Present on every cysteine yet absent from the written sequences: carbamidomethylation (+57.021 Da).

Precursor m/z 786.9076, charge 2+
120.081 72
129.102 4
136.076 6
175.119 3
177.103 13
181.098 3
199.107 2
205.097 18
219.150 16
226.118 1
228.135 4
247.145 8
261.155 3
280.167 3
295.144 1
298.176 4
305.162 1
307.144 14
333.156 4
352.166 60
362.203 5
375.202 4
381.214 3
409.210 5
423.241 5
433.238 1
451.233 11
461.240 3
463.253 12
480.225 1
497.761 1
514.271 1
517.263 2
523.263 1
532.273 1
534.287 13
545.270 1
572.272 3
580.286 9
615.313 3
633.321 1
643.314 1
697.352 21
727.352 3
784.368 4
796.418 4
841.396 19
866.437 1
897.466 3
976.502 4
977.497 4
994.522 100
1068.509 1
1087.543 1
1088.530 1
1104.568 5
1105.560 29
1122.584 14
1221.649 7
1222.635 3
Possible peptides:
1. GFFVQPTVYATTNK - firm, 99%
Mass error: +1.4 ppm
Matched intensity: 85%
Precursor neutral mass: 1571.801 Da
Order not shown by the fragments: G1-F2, N13-K14
Peaks accounted for:
y9 994.52
imm(F) 120.08
b3 352.17
y10-17 1105.56
y6 697.35
b2 205.10
FV-28 internal 219.15
y10 1122.58
a2 177.10
y5 534.29
y4 463.25
b4 451.23
FV internal 247.15
y11 1221.65
imm(Y) 136.08
a4 423.24
y3 362.20
y10-18 1104.57
y9-17 977.50
y7 796.42
y9-18 976.50
VQ internal 228.14
PTV internal 298.18
y1-18 129.10
FVQ internal 375.20
y8 897.47
PTV-18 internal 280.17
y2 261.16
PTVY internal 461.24
PT-18 internal 181.10
y5-17 517.26
PT internal 199.11
PTVYA internal 532.27
QP internal 226.12
PTVYAT internal 633.32
FF internal 295.14
y9^2 497.76

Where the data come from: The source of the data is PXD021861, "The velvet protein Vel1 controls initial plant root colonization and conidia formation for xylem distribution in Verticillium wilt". Sample organism: Verticillium dahliae JR2. Sample conditions: strain: JR2; material: mycelium; medium: potato dextrose medium; time: 72 h growth; extract: GFP-Trap affinity pull-down. Digestion: trypsin. Spectrometer: Q Exactive HF. Charge deconvolution was applied to those fragments whose charge was readable.